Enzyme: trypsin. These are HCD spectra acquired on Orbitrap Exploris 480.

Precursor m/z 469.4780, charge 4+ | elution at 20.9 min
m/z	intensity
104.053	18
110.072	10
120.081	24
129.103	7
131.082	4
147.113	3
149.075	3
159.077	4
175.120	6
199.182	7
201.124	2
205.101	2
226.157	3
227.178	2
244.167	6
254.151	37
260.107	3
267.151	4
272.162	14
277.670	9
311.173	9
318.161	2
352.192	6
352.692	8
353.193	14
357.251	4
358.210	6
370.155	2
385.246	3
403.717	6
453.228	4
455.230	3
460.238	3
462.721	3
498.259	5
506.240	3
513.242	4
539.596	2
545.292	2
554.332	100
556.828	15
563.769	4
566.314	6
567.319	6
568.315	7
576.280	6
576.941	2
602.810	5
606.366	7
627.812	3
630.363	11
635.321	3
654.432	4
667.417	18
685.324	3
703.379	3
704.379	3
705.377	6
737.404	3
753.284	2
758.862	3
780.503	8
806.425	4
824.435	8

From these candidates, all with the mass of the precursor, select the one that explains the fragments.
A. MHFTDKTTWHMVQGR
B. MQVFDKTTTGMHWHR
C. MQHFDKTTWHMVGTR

Choose B, MQVFDKTTTGMHWHR.

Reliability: 99%
Marked peaks:
mz,ion
120.08,imm F
104.05,imm M
110.07,imm H
175.12,y(1)
498.26,y(3)
563.77,y(9)++
513.24,y(8)++
685.32,y(11)++
635.32,y(4)
260.11,b(2)
462.72,y(7)++
758.86,y(12)++
627.81,y(10)++
506.24,b(4)
318.16,y(4)++
Likely co-fragmented peptide: GTLIPVNPK [z=2] - y(1) 147.11, b(2) 159.08, y(2) 244.17, b(3) 272.16, y(3) 358.21, b(4) 385.25, y(5) 554.33, y(6) 667.42, y(7) 780.50